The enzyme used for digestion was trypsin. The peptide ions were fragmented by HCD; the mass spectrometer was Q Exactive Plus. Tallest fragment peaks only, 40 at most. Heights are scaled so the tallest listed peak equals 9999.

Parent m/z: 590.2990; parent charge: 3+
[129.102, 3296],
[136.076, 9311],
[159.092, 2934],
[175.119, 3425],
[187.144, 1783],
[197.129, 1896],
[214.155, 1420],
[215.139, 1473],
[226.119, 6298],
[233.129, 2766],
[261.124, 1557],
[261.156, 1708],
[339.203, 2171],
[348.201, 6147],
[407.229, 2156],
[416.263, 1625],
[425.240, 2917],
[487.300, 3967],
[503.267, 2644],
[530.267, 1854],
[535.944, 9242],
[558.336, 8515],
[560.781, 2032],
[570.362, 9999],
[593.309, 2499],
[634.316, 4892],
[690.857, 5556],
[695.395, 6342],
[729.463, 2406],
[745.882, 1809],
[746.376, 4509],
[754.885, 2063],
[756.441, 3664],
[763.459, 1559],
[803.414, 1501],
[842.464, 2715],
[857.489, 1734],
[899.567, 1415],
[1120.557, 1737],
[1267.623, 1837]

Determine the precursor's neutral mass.
Using (m/z − 1.00728) × 3, the mass is 1767.875 Da.

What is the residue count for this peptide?
Length: 14 residues.

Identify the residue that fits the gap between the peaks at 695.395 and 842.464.
The separation is 147.069, consistent with phenylalanine (F) at residue mass 147.068.

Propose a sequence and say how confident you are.
YPQLFDYFHAALQR, probability 99%

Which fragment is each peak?
136.076 is Y immonium, 175.119 is y1+, 226.119 is int PQ, 233.129 is a2+, 261.124 is b2+, 339.203 is int PQL, 348.201 is y6++, 416.263 is y3+, 487.300 is y4+, 503.267 is y8++, 535.944 is y13+++, 558.336 is y5+, 560.781 is y9++, 634.316 is y10++, 690.857 is y11++, 695.395 is y6+, 745.882 is y12-H2O++, 746.376 is y12-NH3++, 754.885 is y12++, 803.414 is y13++, 842.464 is y7+, 1120.557 is y9+, 1267.623 is y10+